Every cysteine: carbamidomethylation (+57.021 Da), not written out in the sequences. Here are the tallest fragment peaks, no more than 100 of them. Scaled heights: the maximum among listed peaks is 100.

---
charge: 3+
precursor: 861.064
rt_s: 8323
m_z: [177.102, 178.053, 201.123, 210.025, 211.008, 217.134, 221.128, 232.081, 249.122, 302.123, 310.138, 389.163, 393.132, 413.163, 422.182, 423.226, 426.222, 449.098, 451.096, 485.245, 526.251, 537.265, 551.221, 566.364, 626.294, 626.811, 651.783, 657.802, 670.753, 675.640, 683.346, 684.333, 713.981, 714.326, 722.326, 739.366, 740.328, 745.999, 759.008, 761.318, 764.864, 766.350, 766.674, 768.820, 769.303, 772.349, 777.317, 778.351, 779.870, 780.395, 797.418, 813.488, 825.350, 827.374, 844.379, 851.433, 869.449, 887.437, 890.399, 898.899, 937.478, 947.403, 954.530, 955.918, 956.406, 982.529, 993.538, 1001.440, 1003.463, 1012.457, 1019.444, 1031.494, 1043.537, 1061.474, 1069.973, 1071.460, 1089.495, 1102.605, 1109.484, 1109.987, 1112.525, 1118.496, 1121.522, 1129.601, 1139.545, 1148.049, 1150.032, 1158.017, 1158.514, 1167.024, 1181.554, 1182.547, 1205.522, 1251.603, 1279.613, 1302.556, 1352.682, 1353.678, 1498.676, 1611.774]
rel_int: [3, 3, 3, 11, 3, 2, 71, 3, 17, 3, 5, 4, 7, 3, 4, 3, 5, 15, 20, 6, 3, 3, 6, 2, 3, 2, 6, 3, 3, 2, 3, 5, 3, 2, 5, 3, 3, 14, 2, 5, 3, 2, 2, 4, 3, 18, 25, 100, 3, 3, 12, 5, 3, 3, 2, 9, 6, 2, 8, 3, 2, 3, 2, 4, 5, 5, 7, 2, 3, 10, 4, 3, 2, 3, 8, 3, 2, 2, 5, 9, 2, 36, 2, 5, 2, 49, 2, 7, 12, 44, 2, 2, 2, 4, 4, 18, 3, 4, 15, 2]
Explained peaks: none made
Assignment: unidentified

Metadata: Species listed for the study: Homo sapiens and Mus musculus. For digestion, trypsin was used. The mass spectrometer was Q Exactive.